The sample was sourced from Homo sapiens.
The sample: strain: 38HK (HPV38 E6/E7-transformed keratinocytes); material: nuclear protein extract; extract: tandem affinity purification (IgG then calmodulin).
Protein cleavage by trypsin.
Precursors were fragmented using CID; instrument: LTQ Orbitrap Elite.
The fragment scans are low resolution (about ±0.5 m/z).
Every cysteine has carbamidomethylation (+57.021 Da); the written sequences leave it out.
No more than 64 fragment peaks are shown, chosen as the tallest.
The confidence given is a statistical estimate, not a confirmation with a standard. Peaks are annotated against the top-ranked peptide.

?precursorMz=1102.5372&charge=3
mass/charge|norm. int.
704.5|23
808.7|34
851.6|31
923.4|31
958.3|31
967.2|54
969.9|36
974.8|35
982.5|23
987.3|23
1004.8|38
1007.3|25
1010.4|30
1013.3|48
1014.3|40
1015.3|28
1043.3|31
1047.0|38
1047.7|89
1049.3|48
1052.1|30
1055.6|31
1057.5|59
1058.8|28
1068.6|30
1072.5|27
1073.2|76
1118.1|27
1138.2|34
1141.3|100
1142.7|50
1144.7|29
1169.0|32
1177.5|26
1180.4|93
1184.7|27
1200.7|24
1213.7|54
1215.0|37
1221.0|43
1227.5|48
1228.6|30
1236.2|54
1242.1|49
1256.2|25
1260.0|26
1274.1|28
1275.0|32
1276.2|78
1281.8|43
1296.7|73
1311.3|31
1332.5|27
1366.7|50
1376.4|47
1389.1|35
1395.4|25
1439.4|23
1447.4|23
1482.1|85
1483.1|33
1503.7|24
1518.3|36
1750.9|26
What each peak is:
m/z 1047.7: y11
m/z 1144.7: y12
m/z 1047.0: y21^2+
m/z 851.6: b7
m/z 1142.7: b9
m/z 1213.7: b10
m/z 958.3: b17^2+
m/z 1311.3: b24^2+
m/z 1482.1: b28^2+
Candidate: [+42.0106]-SYPQGYLYQAPGSLALYSCPAYGASALAAPR
Est. probability: 60%
Lower-ranked matches: none in contention
Neutral mass: 3304.590 Da